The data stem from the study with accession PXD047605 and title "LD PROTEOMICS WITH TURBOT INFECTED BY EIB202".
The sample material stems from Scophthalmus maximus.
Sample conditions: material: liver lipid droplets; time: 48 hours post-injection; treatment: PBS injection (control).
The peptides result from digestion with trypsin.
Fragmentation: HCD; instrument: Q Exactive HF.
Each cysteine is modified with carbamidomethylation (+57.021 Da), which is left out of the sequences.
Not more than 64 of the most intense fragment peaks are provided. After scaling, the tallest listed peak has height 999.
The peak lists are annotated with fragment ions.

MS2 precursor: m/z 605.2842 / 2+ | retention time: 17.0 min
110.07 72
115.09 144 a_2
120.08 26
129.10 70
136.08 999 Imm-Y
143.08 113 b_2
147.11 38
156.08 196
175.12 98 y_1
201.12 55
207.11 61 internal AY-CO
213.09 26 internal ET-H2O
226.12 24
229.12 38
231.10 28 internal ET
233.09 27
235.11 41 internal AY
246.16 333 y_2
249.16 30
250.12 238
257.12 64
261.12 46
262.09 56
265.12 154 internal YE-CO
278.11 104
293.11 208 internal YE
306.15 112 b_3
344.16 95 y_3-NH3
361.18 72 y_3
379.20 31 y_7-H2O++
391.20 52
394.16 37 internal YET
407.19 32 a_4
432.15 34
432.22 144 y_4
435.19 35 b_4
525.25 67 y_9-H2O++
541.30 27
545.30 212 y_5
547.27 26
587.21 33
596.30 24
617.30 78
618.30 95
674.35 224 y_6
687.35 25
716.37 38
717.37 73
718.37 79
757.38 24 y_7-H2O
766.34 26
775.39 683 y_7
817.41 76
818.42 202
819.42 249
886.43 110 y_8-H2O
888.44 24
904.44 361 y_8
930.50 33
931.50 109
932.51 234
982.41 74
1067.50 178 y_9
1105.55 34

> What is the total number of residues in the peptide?
11 amino acid residues.

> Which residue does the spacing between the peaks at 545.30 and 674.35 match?
The spacing of 129.05 matches glutamate (E), whose residue mass is 129.04.

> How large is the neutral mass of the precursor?
1208.554 Da [(m/z − 1.00728) × 2].

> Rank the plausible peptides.
#1 AAYETELADAR 90%

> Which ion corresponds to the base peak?
m/z 136.08 corresponds to Imm-Y, i.e. the immonium ion of tyrosine.

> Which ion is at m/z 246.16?
It is y_2 at m/z 246.16: the last 2 residues (AR), charge 1+.

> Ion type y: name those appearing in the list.
y1, y2, y3, y4, y5, y6, y7, y8 and y9.

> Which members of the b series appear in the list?
b2, b3 and b4.